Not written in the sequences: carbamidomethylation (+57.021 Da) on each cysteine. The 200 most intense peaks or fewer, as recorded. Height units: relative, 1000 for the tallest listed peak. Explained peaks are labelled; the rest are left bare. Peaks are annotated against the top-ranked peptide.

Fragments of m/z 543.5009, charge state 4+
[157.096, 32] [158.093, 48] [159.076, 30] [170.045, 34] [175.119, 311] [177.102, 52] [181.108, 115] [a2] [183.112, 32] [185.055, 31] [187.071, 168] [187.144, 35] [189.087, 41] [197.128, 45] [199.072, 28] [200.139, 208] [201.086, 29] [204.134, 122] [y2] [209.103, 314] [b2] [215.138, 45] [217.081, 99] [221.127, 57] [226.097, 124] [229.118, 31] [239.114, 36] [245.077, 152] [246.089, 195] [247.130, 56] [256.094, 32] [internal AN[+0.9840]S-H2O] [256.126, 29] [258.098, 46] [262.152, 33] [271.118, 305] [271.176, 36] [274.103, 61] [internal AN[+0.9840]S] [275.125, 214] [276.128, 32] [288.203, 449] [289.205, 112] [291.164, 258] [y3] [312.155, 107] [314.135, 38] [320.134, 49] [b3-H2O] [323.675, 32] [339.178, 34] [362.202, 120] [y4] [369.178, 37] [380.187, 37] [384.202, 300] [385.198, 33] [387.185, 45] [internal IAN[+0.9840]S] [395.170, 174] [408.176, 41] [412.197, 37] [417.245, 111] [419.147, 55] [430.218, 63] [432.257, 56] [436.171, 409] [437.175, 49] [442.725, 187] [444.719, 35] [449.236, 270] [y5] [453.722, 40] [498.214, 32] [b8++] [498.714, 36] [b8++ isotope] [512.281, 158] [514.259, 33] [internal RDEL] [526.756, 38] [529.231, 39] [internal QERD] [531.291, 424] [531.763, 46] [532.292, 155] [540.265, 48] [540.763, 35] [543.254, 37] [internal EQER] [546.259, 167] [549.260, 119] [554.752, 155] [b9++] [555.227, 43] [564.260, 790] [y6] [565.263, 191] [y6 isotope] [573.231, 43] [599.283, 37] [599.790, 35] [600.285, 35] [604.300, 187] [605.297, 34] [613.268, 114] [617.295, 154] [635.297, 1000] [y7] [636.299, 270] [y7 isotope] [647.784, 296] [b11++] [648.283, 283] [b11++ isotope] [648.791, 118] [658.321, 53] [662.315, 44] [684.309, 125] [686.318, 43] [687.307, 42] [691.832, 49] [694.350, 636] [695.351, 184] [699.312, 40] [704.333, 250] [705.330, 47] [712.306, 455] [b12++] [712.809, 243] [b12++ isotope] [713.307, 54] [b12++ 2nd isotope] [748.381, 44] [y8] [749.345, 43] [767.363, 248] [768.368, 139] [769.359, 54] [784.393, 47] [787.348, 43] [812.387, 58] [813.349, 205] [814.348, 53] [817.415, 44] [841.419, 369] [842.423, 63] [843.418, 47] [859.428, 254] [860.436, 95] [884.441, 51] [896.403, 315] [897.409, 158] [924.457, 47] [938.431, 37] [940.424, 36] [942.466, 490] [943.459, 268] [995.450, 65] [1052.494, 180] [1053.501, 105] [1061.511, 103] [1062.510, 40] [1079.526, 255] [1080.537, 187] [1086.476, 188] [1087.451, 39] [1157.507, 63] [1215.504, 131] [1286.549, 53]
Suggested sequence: HAEQERDELADEIAN[+0.9840]SASGK (99%)
Modifications: deamidation on N15; Elemental formula: C87H139N27O38; Theoretical neutral mass: 2169.9774 Da; Precursor mass error: -1.4 ppm; Intensity explained: 29%; Backbone bonds with an ion: 11 of 19; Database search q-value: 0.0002; Protein: Myosin-10 (Myh10, Q61879); Observed mass: 2169.974 Da; Stretches of unproven order: H1-A2, E3-E8, A10-D11, G19-K20

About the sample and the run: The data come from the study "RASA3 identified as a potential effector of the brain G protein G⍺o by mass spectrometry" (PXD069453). The origin of the sample is Mus musculus. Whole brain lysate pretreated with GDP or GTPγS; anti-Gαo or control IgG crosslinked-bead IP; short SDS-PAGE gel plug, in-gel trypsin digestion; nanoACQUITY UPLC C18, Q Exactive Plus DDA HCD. Protease used: trypsin. Which instrument? Q Exactive Plus.